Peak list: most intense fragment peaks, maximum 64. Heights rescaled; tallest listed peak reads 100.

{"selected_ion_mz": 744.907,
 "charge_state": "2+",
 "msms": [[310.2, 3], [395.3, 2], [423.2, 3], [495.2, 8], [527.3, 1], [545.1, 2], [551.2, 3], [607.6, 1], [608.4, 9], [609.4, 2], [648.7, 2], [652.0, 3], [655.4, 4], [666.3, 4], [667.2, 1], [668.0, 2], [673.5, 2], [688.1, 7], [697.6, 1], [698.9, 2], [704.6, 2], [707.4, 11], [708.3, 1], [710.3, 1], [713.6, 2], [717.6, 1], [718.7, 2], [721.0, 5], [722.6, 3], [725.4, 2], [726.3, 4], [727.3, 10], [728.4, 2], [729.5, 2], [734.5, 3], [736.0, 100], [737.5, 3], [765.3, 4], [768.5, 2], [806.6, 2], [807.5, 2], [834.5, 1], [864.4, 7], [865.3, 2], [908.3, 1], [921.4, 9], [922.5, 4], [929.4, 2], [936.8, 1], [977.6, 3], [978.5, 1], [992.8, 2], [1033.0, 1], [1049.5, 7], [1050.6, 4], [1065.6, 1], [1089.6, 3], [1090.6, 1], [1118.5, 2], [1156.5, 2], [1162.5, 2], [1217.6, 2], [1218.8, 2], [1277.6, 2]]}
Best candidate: QPTLQDVVLGQYK
Assignment confidence: 99%
Elemental formula: C67H109N17O21
Monoisotopic mass: 1487.7984 Da
Matched intensity: 65%
Cleavages seen: 6 of 12
Protein match: Glucose-6-phosphate 1-dehydrogenase (KP509_04G083200, A0A8T2UYT3)
Protein's organism: Ceratopteris richardii
Precursor neutral mass: 1487.799 Da
Order not fixed by the main ion series: Q1-L4, G10-K13
Ion assignments:
- y4, 495.2
- y5, 608.4
- y6, 707.4
- y7, 806.6
- y8, 921.4
- y9, 1049.5
- b4-NH3, 423.2
- b5-NH3, 551.2
- b6-NH3, 666.3
- b7-NH3, 765.3
- b8-NH3, 864.4
- b9-NH3, 977.6
- a6, 655.4
- parent-H2O++, 736.0
- y5 isotope, 609.4
- b6-NH3 isotope, 667.2
- y6 isotope, 708.3
- b8-NH3 isotope, 865.3
- y8 isotope, 922.5
- b9-NH3 isotope, 978.5
- y9 isotope, 1050.6

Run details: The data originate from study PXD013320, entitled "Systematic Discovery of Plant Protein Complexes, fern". The sample was taken from Ceratopteris richardii. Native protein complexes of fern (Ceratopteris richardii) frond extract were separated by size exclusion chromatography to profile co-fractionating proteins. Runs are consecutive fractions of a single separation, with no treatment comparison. Sample conditions: run type: fraction series; material: frond extract; extract: native extract, size exclusion chromatography. Protease: trypsin. Spectrometer: Orbitrap Fusion. Expect fragment mass errors of up to 0.5 m/z.